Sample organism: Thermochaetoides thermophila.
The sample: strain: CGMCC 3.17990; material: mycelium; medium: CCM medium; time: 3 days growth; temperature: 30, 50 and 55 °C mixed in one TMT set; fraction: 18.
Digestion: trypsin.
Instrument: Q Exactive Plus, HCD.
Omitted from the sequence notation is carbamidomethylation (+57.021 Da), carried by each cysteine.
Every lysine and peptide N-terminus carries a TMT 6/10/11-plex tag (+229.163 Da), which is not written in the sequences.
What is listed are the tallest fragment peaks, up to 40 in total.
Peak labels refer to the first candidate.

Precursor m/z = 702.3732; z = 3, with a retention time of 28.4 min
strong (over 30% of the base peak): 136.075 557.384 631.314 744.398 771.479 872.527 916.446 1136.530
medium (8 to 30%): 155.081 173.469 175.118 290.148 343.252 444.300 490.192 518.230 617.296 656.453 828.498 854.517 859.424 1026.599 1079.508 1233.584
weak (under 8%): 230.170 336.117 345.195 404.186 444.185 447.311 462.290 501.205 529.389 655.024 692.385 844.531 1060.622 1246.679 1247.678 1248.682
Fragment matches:
mz,ion
136.075,imm Y
155.081,int PG
175.118,y1
230.170,intact tag
290.148,y2
336.117,int YGD
343.252,b1
404.186,y3
444.300,b2
490.192,int PGYGD
501.205,y4-17
518.230,y4
529.389,a3
557.384,b3
617.296,y11^2+
631.314,y5
656.453,b4
744.398,y6
771.479,b5
844.531,a6
854.517,b6-18
859.424,y7
872.527,b6
916.446,y8
1026.599,b8
1079.508,y9
1136.530,y10
1233.584,y11
1246.679,b10
1247.678,b10 13C
1248.682,b10 13C2
Peptide matches:
* LTIVDTPGYGDLINNDR, very high
Modified residues: only the fixed ones
Chemical formula: C89[13C]4H150N23[15N]O31
Mass error: -1.2 ppm
Share of listed intensity explained: 93%
Protein: Putative GTP binding protein (CTHT_0001700, G0RZ49)
Residues: 94-110
Precursor neutral mass: 2104.098 Da